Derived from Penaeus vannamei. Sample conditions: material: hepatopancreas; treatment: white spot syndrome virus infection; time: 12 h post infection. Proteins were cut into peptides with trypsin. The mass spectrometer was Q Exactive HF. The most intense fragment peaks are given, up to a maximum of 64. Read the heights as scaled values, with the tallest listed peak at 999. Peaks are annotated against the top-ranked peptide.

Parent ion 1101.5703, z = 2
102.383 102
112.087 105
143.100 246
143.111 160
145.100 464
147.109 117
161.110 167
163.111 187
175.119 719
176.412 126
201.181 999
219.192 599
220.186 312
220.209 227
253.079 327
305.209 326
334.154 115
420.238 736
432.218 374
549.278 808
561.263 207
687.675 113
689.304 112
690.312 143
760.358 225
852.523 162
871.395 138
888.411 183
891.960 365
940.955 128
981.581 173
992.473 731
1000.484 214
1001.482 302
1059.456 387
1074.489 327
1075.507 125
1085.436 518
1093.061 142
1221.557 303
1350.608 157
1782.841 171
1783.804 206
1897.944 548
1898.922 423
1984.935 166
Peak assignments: {"175.119": "y1 +R", "432.218": "y3 +QE", "561.263": "y4 +E", "760.358": "y6 +AQ", "888.411": "y7 +Q", "1074.489": "y8 +W", "1221.557": "y9 +F", "1350.608": "y10 +E", "891.960": "y11 2+ +K(+304.21)", "420.238": "b1 +(+304.21)-D", "981.581": "b3 +K(+304.21)E", "871.395": "y7-NH3", "1093.061": "prec-NH3 2+", "112.087": "immonium R-NH3"}
Peptide candidates:
#1 (+304.21)-DK(+304.21)EFWQAQEQER [0.99]
PTMs: an iTRAQ 8-plex tag on the N-terminus and an iTRAQ 8-plex tag on K2; Share of listed intensity explained: 30%; Backbone bonds with an ion: 9 of 11; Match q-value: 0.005; From protein: Eukaryotic translation initiation factor 3 subunit A (C7M84_012979, A0A423SX84); Location: 63-74; Taxon: Penaeus vannamei; Order taken from the database: A7-Q8, Q10-E11